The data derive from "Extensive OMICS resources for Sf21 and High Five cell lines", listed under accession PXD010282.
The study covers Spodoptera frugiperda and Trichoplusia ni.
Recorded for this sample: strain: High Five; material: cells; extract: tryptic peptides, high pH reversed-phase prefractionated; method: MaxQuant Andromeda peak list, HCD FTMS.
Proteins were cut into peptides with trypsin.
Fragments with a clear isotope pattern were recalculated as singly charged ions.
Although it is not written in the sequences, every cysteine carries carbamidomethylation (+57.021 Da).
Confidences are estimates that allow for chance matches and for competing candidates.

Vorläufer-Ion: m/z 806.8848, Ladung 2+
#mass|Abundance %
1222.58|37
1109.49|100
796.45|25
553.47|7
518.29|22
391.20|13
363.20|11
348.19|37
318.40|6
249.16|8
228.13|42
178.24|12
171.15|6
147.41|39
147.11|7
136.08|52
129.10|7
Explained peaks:
- y1 +K, 147.11
- y3 +SN, 348.19
- y5 +GI, 518.29
- y10, 1109.49
- y11 +I, 1222.58
- b3 +GGL, 228.13
- b4 +Y, 391.20
- y1-H2O, 129.10
- a4, 363.20
- Y immonium, 136.08
Rank 1: GGLYISNCTEGISNK
Confidence in the match: 90%
Mods: only the fixed ones
Error: -0.8 ppm
Share of listed intensity explained: 76%
Cleavages seen: 6 of 14
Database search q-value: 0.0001
From protein: Retinol dehydrogenase 11-like (LOC113497866, A0A7E5VYL6)
Residues: 408-422
Species: Trichoplusia ni
Neutral mass: 1611.755 Da